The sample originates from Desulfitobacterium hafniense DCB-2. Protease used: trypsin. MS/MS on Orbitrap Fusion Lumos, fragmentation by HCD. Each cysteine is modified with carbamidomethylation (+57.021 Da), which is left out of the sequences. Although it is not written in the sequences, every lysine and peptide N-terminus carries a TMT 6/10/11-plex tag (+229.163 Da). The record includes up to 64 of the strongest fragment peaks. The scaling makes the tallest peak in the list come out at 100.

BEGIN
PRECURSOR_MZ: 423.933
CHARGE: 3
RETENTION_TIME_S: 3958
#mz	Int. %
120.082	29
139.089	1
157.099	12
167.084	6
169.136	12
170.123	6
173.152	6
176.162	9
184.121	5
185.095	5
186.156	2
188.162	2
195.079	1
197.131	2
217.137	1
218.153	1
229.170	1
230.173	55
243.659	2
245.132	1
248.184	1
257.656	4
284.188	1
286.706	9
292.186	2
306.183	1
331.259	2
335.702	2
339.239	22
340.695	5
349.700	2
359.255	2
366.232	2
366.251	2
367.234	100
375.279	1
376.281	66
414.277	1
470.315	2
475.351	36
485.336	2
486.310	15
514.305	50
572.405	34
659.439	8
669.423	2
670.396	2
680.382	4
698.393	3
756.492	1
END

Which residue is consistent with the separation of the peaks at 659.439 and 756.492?
Subtraction gives 97.053, which matches the residue mass of proline (P) (97.053).

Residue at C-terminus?
Lysine (K).

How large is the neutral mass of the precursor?
The expression (m/z − 1.00728) × 3 evaluates to 1268.777 Da.

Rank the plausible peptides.
1) HFPSPVK, probability 0.99

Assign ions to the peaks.
imm. F 120.082 | internal PS-CO 157.099 | internal PS-H2O 167.084 | internal PV-CO 169.136 | b1++ 184.121 | internal PS 185.095 | internal PV 197.131 | internal FP-CO 217.137 | whole tag 230.173 | internal FP 245.132 | b2++ 257.656 | y3++ 286.706 | b3++ 306.183 | a1+ 339.239 | b4-H2O++ 340.695 | b4++ 349.700 | y1-NH3+ 359.255 | b1+ 367.234 | y1+ 376.281 | y2+ 475.351 | a2+ 486.310 | b2+ 514.305 | y3+ 572.405 | y4+ 659.439 | a4+ 670.396 | b4-H2O+ 680.382 | b4+ 698.393 | y5+ 756.492

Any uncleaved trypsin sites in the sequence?
Zero missed sites.

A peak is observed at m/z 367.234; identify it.
Ion b1+ is the peak at m/z 367.234: the first residue (H), charge 1+.

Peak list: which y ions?
y1, y2, y3, y4 and y5.